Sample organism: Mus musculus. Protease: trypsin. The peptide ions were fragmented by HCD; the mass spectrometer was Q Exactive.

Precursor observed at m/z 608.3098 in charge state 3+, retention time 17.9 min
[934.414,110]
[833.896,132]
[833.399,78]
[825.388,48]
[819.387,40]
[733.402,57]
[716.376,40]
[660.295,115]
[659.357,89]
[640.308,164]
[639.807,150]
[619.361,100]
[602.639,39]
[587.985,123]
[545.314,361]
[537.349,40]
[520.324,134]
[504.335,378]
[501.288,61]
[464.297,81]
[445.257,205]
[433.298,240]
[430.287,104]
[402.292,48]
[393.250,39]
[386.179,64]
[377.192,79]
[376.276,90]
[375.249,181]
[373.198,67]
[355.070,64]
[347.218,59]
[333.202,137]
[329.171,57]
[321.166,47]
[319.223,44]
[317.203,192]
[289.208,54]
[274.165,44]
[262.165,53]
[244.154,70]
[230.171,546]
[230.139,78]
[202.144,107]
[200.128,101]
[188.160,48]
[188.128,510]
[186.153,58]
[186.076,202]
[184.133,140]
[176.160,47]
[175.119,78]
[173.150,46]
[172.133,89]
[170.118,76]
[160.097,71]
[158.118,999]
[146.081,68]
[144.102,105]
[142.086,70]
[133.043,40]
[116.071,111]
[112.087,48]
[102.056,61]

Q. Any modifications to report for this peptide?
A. Yes, it is modified: a TMT 6/10/11-plex tag on the N-terminus, carbamidomethylation on C5 and a TMT 6/10/11-plex tag on K12.

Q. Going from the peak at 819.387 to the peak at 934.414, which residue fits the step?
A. The residue mass of aspartate (D) is 115.027, which matches the gap of 115.027.

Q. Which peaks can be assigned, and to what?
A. 376.276 = y1, 433.298 = y2, 504.335 = y3, 619.361 = y4, 733.402 = y5, 445.257 = y6++, 639.807 = y9++, 317.203 = b1, 430.287 = b2, 545.314 = b3, 659.357 = b4, 819.387 = b5, 934.414 = b6, 660.295 = b9++, 244.154 = y3-NH3++, 716.376 = y5-NH3, 289.208 = a1, 402.292 = a2, 602.639 = prec-NH3+++, 386.179 = internal DRN, 112.087 = imm(R-NH3), 133.043 = imm(C(cam)), 230.171 = tag ion, 640.308 = y9++ iso1

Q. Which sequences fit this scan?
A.
* [TMT6plex]-SIDNC[Carbamidomethyl]DRNDAGK[TMT6plex] (prob. 99%)